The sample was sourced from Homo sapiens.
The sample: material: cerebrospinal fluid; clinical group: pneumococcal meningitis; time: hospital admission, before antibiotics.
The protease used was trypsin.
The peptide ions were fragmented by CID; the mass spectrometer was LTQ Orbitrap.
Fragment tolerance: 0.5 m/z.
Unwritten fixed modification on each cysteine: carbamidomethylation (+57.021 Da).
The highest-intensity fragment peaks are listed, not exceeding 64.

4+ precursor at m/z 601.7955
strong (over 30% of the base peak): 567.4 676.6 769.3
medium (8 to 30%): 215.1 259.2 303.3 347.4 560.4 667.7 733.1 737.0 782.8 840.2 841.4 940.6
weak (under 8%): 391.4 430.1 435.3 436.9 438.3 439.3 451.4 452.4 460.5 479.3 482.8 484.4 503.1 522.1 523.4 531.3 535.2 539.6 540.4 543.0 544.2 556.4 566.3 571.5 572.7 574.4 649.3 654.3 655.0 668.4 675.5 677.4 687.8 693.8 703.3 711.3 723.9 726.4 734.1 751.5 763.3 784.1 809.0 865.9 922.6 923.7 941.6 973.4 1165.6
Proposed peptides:
  VPTADLEDVLPLAEDITNILSK, carrying a calcium ion in place of two protons (+37.947 Da) at an undetermined site (90%)
Source protein: Vitamin D-binding protein (GC, P02774)
Protein positions: 243-264
Organism: Homo sapiens
Labelled peaks: 347.4 (y3) | 460.5 (y4) | 574.4 (y5) | 675.5 (y6) | 676.6 (y12²⁺) | 733.1 (y13²⁺) | 782.8 (y14²⁺) | 840.2 (y15²⁺) | 484.4 (b5) | 726.4 (b7) | 940.6 (b9) | 809.0 (b15²⁺) | 922.6 (b9-H2O) | 667.7 (y12-H2O²⁺ or b13²⁺) | 923.7 (b9-H2O iso1)